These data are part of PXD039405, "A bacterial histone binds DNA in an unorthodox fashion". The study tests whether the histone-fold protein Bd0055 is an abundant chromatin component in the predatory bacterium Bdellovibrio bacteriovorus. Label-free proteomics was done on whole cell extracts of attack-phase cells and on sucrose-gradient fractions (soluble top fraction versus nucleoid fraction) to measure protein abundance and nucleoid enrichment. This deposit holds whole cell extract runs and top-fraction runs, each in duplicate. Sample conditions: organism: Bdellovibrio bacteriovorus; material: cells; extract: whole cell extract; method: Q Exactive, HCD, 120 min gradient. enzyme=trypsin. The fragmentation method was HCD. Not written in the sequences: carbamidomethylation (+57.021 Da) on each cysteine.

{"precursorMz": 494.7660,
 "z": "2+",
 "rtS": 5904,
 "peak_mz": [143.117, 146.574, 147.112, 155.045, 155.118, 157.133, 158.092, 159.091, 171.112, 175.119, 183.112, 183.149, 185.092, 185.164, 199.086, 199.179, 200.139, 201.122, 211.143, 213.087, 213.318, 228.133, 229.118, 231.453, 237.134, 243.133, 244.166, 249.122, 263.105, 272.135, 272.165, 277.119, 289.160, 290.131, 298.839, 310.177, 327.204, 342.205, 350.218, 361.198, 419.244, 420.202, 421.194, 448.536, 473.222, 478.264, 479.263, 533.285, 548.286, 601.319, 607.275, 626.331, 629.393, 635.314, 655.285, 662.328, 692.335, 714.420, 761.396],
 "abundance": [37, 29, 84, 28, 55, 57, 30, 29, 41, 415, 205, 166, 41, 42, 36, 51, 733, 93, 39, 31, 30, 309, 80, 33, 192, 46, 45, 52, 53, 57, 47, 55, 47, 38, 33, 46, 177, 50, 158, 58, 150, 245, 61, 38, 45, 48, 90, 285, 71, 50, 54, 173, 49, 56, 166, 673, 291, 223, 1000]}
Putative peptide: NLVELMGGR
Estimated confidence: 0.99
Alternative assignments: nothing close
Formula: C41H73N13O13S
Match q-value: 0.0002
Observed mass: 987.517 Da
Stretches of unproven order: N1-L2
Identified fragments: 158.09 (y1-NH3) | 175.12 (y1) | 200.14 (a2) | 201.12 (internal VE-CO) | 228.13 (b2) | 229.12 (internal VE) | 243.13 (internal EL) | 272.14 (y3-NH3) | 289.16 (y3) | 310.18 (b3-NH3) | 327.20 (b3) | 420.20 (y4) | 533.29 (y5) | 662.33 (y6) | 761.40 (y7)